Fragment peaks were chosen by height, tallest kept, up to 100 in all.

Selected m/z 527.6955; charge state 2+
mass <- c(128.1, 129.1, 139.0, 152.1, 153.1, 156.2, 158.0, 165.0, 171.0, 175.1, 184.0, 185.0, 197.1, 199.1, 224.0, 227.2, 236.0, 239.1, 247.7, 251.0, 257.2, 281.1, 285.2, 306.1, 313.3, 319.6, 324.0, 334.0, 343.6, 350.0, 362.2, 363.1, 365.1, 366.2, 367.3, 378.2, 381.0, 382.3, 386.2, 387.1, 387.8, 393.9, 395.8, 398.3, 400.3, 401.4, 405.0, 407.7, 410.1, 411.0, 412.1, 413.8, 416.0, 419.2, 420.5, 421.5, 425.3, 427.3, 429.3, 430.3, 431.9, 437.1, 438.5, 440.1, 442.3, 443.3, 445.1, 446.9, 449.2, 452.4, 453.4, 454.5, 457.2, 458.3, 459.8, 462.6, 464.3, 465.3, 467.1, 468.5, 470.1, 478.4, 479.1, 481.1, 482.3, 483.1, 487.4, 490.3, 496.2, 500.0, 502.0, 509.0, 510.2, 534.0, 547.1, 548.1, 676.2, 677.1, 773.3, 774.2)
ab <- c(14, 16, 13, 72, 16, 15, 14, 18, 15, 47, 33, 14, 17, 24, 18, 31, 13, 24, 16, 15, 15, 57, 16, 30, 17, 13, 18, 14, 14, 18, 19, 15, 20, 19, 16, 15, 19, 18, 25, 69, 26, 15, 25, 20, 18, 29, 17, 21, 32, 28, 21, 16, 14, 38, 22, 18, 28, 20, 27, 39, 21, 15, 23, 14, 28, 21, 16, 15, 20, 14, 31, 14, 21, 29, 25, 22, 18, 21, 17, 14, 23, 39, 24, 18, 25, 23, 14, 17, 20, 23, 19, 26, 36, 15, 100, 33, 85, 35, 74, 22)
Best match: S[+79.9663]NPEGAEDR (high)
Mods: phosphorylation on S1
Molecular formula: C37H60N13O21P
Calculated monoisotopic mass: 1053.3764 Da
Error: +0.0 ppm
Protein match: BRISC and BRCA1-A complex member 1 (Babam1, Q3UI43)
Protein's organism: Mus musculus
Order taken from the database: S1-N2, G5-A6, E7-D8
Matched peaks: 175.1 is y1, 419.2 is y3, 547.1 is y5, 676.2 is y6, 773.3 is y7, 387.1 is y7^2, 158.0 is y1-NH3, 184.0 is b2-H3PO4, 281.1 is b3-H3PO4, 410.1 is b4-H3PO4, 478.4 is parent-H3PO4^2, 548.1 is y5 isotope, 677.1 is y6 isotope, 774.2 is y7 isotope

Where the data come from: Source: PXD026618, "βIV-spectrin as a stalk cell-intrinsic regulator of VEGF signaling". The sample originates from Mus musculus. Acquisition was done on Orbitrap Fusion Lumos. Fragment tolerance: 0.5 m/z.